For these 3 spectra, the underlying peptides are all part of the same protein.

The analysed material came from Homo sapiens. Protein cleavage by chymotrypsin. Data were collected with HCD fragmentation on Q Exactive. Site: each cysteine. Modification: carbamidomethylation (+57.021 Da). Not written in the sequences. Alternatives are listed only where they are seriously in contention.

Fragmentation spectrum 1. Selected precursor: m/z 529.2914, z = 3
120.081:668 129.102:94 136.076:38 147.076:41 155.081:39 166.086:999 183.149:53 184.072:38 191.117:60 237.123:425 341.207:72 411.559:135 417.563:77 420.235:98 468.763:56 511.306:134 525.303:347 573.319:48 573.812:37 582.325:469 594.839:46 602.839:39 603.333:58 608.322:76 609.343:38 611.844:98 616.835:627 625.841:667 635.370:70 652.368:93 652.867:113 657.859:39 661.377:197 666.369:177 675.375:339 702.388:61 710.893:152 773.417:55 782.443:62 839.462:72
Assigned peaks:
120.081 → Imm-F
155.081 → internal-GP
166.086 → y1
237.123 → y2
420.235 → b8++
468.763 → b9++
525.303 → b10++
573.319 → b11-H2O++
573.812 → b11-NH3++
582.325 → b11++
616.835 → b12-H2O++
625.841 → b12++
635.370 → b6
666.369 → b13-H2O++
675.375 → b13++
710.893 → b14++
782.443 → b7
839.462 → b8
Candidate: GRVKGHFGPINSVAF (prob. 99%)

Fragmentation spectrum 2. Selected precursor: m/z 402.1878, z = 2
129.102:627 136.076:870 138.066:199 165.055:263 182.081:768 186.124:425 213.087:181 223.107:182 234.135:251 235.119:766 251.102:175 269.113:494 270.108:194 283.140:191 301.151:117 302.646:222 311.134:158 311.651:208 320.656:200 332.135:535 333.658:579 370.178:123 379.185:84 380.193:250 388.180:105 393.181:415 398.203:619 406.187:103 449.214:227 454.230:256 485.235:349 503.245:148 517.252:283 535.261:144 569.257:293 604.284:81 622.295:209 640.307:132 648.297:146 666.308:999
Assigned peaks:
136.076 → Imm-Y
182.081 → y1
186.124 → internal-GK
213.087 → internal-PD
235.119 → b2
251.102 → y2-H2O
269.113 → y2
270.108 → internal-PDG
301.151 → internal-DGK
302.646 → b6-H2O++
311.651 → b6++
332.135 → b3-H2O
333.658 → y6++
388.180 → internal-DGKS
393.181 → parent-H2O++
398.203 → internal-PDGK
454.230 → y4
485.235 → internal-PDGKS
517.252 → b5-H2O
535.261 → b5
569.257 → y5
604.284 → b6-H2O
622.295 → b6
648.297 → y6-H2O
666.308 → y6
Candidate: HPDGKSY (prob. 99%)

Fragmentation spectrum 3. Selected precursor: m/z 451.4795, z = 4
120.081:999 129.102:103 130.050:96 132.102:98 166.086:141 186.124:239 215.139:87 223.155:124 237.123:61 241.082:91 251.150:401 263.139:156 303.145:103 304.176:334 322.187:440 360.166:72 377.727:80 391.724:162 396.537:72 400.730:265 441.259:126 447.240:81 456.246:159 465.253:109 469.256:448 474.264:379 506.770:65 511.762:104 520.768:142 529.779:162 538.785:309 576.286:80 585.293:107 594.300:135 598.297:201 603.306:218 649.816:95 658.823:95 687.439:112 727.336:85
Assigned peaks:
120.081 → Imm-F
166.086 → y1
186.124 → internal-KG
223.155 → a2
251.150 → b2
303.145 → y2
304.176 → b3-H2O
322.187 → b3
360.166 → y3
400.730 → y7++
441.259 → a4
469.256 → b4
474.264 → y8++
529.779 → y9-H2O++
538.785 → y9++
594.300 → y10-H2O++
598.297 → b5
603.306 → y10++
649.816 → b11-NH3++
658.823 → y11-H2O++
727.336 → b6
Candidate: HLAFEEEFGRVKGHF (prob. 99%)

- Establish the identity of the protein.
  Eukaryotic translation initiation factor 3 subunit I (EIF3I, Q13347).

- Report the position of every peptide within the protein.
  HLAFEEEFGRVKGHF (271-285), GRVKGHFGPINSVAF (279-293), HPDGKSY (294-300).

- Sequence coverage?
  9% coverage, from 30 of 325 residues.